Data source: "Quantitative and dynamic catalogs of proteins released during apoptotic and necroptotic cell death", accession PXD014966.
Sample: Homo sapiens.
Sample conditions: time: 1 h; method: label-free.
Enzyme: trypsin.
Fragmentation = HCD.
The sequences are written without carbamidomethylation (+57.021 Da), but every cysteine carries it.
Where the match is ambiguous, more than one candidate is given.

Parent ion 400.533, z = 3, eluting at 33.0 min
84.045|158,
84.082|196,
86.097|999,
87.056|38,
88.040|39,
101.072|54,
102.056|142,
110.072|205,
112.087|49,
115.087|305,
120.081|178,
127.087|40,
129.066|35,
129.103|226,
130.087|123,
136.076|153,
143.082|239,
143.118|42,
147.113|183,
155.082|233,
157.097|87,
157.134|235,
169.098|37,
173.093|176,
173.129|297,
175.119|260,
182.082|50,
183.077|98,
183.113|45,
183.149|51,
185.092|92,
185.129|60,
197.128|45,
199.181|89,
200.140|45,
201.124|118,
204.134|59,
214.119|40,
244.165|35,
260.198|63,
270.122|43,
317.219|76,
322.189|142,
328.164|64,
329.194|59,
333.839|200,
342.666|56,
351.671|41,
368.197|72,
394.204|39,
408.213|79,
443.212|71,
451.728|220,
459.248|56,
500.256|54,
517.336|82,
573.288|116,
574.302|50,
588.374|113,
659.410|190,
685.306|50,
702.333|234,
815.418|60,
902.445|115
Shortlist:
  EAPSIENHFR (confident)
Monoisotopic mass: 1198.5731 Da
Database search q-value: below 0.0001
Protein: Mitochondrial protein C2orf69 (C2orf69, Q8N8R5)
Location: 371-380
Organism: Homo sapiens
Neutral mass: 1198.577 Da
Fragment assignments:
* 86.097 = immonium L/I
* 173.129 = internal SI-CO
* 175.119 = y1
* 702.333 = y5
* 451.728 = y7 2+
* 110.072 = immonium H
* 333.839 = y8 3+
* 120.081 = immonium F
* 173.093 = a2
* 84.045 = immonium E-H2O
* 102.056 = a1
* 322.189 = y2
* 201.124 = internal SI
* 573.288 = y4
* 902.445 = y7
* 183.077 = b2-H2O
* 185.092 = internal PS
* 157.097 = internal PS-CO
* 408.213 = y6 2+
* 443.212 = y7-NH3 2+
* 815.418 = y6
* 342.666 = y5-H2O 2+
* 459.248 = y3
* 500.256 = y8 2+
* 685.306 = y5-NH3
* 112.087 = immonium R-NH3
* 183.113 = internal SI-H2O
* 351.671 = y5 2+
* 87.056 = immonium N
* 169.098 = internal AP